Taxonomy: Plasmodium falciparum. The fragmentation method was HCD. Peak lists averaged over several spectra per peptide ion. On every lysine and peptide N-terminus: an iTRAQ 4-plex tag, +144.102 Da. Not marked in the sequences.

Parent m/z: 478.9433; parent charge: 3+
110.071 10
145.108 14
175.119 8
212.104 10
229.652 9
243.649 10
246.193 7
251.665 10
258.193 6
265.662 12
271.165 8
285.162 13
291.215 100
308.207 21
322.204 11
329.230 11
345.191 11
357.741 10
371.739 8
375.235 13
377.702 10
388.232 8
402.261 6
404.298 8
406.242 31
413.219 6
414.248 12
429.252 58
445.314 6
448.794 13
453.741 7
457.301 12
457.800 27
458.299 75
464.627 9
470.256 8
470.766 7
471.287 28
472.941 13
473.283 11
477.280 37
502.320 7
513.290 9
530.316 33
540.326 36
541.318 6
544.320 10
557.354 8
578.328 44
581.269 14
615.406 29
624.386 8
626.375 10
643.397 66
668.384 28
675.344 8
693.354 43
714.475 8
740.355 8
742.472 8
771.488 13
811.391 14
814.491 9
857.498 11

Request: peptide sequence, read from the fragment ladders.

Precursor m/z = 478.9433, charge = 3+, neutral mass = 1433.808 Da.

y series read C-terminus first; origin at water plus a proton (19.018):
y1 291.215: +272.197 = K(+144.10)
y2 406.242: +115.027 = D
y3 477.280: +71.038 = A
y4 578.328: +101.048 = T
y5 693.354: +115.026 = D
MH+ minus the last y ion: 741.46 = a gap, not read here

b series from the N-terminal end, starting value H+ (1.007):
b2 402.261: +401.254 = a gap that fits R + T, after taking off the terminal +144.10 (order open)
b3 530.316: +128.055 = Q
b4 643.397: +113.081 = L/I
b5 742.472: +99.075 = V
b6 857.498: +115.026 = D

Reading, N- to C-terminus: {401.254}QLVDTADK (unresolved stretches are given as masses). L is written for L/I.

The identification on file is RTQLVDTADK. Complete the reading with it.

[iTRAQ4plex]-RT weighs 401.251, for the gap of 401.254.
Peptide mass: 1433.808 Da (calculated).

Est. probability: 99%
Matched peaks:
m/z 291.215: y1
m/z 643.397: b4
m/z 429.252: b6(2+)
m/z 578.328: y4
m/z 693.354: y5
m/z 477.280: y3
m/z 530.316: b3
m/z 406.242: y2
m/z 615.406: a4
m/z 145.108: tag ion
m/z 472.941: p-H2O(3+)
m/z 265.662: b3(2+)
m/z 857.498: b6
m/z 322.204: b4(2+)
m/z 345.191: y8(3+)
m/z 473.283: p-H2O(3+) 13C
m/z 626.375: b4-NH3
m/z 513.290: b3-NH3
m/z 742.472: b5
m/z 714.475: a5
m/z 388.232: y2-H2O
m/z 675.344: y5-H2O
m/z 371.739: b5(2+)
m/z 502.320: a3
m/z 470.766: b7-H2O(2+)
m/z 402.261: b2